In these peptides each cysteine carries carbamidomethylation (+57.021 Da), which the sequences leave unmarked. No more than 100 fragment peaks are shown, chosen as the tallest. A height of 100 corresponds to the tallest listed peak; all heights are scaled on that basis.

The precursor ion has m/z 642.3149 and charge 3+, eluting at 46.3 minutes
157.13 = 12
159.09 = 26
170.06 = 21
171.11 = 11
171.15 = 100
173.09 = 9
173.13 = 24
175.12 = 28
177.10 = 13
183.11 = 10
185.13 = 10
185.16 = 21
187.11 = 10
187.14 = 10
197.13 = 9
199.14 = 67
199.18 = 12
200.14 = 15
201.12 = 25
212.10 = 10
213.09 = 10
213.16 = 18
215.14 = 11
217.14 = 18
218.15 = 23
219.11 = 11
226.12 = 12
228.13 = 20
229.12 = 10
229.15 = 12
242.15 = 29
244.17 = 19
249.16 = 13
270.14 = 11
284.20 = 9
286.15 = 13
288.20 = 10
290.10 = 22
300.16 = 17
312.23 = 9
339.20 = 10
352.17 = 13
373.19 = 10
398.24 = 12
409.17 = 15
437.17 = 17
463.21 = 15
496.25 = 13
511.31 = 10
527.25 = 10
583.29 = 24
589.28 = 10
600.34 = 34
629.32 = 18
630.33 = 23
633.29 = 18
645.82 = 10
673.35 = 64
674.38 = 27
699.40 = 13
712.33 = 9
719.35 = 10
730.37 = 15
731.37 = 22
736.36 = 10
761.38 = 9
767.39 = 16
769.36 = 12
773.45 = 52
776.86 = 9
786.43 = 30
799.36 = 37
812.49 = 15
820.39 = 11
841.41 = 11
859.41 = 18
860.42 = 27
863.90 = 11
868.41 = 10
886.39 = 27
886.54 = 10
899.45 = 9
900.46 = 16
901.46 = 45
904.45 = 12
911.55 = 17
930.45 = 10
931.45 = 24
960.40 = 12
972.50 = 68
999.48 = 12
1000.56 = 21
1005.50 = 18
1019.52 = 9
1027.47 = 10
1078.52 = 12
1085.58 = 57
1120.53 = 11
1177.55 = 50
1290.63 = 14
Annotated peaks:
y2 +AK: 218.15
y7: 767.39
y8 +H: 904.45
y9 +T: 1005.50
y10 +D: 1120.53
y11 +G: 1177.55
y11^2+: 589.28
y12 +I: 1290.63
y12^2+: 645.82
y13^2+ +F: 719.35
y14^2+ +D: 776.86
y15^2+ +S: 820.39
y16^2+ +S: 863.90
b2 +VV: 199.14
y2-H2O: 200.14
y2-NH3: 201.12
y4-NH3: 463.21
b7-H2O: 730.37
a2: 171.15
int. SSD: 290.10
int. SSDF: 437.17
Match: VVSSDFIGDTHSSIFDAK
Estimated probability: 0.99
Modified residues: none | Chemical formula: C85H129N21O30 | Calculated monoisotopic mass: 1923.9214 Da | Precursor mass error: +0.8 ppm | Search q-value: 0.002 | Residues whose order the peaks leave open: S12-D16, A17-K18

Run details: The sample: organism: Meandrina meandrites; material: coral nubbin (tissue with skeleton). enzyme=trypsin. MS instrument: Orbitrap Fusion Lumos.